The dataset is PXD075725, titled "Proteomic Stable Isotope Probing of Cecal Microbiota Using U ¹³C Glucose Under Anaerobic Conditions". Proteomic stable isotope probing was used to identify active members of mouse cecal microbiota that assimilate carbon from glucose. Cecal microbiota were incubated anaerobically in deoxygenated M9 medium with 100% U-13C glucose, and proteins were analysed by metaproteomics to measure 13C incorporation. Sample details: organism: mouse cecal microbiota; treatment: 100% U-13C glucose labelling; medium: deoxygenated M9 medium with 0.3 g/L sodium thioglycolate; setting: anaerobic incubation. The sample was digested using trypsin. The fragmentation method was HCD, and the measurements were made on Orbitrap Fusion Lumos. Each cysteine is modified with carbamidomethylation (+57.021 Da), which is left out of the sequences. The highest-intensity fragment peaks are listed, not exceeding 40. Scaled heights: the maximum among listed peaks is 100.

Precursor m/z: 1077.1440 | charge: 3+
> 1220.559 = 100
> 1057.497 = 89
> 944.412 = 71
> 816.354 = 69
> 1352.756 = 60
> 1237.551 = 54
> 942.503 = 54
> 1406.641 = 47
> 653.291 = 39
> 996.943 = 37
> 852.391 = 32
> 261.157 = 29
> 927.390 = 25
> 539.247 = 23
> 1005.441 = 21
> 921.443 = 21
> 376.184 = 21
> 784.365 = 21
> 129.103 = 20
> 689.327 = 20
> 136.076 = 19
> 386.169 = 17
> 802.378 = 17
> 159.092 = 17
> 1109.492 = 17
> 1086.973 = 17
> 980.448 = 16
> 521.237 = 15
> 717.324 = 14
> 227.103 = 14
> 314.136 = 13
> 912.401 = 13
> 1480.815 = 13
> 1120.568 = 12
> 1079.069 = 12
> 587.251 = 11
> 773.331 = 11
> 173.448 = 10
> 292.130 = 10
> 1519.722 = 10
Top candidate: YKDN(-nh3)EAFKEEPESCLWYLQYNYDNK - very low
Matched peaks:
* 129.10 = y1-H2O
* 136.08 = imm. Y
* 159.09 = imm. W
* 227.10 = EP internal
* 261.16 = y2
* 292.13 = QY internal
* 314.14 = PES internal
* 376.18 = y3
* 521.24 = y4-H2O
* 539.25 = y4
* 587.25 = PESCL internal
* 653.29 = y5
* 773.33 = PESCLW internal
* 816.35 = y6
* 912.40 = b15(2+)
* 927.39 = y7-NH3
* 944.41 = y7
* 996.94 = y15(2+)
* 1005.44 = b16(2+)
* 1057.50 = y8
* 1086.97 = b17(2+)
* 1220.56 = y9
* 1237.55 = b10
* 1406.64 = y10
* 1519.72 = y11